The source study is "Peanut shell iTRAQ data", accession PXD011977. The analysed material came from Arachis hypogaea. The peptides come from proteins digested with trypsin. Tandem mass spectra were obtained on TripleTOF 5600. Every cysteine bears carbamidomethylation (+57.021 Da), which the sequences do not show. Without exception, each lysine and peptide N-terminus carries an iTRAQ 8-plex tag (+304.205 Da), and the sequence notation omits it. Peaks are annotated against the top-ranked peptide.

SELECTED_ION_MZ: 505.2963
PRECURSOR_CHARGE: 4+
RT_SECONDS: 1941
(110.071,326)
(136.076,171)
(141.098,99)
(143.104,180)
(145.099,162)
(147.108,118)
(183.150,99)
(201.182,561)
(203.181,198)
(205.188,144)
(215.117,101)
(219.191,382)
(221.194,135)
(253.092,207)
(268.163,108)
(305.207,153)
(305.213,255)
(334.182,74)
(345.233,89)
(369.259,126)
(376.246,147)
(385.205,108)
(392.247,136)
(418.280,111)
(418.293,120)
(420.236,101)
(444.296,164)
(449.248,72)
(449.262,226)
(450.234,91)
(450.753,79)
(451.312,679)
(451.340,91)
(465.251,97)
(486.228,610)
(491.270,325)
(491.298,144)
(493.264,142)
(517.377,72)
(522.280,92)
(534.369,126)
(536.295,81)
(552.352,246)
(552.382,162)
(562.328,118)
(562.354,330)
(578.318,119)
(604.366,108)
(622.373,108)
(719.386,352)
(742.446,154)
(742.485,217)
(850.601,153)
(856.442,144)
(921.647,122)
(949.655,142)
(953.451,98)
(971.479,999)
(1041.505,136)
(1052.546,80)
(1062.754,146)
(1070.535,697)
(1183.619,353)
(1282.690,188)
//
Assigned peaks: {"451.312": "y(1)", "552.352": "y(2)", "418.280": "y(5)^2+", "376.246": "b(1)", "491.270": "b(2)", "604.366": "b(3)", "719.386": "b(4)", "856.442": "b(5)", "971.479": "b(6)", "486.228": "b(6)^2+", "1070.535": "b(7)", "1183.619": "b(8)", "1282.690": "b(9)", "953.451": "b(6)-H2O", "1052.546": "b(7)-H2O", "110.071": "immonium H", "305.213": "whole tag"}
Possible identities:
  AN(deam)LDHDVIVALTK	high, 99%
Modified residues: deamidation on N2
Monoisotopic mass: 2017.1669 Da
Error: -5.4 ppm
Bonds covered: 11 of 12
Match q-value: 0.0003
Measured neutral mass: 2017.156 Da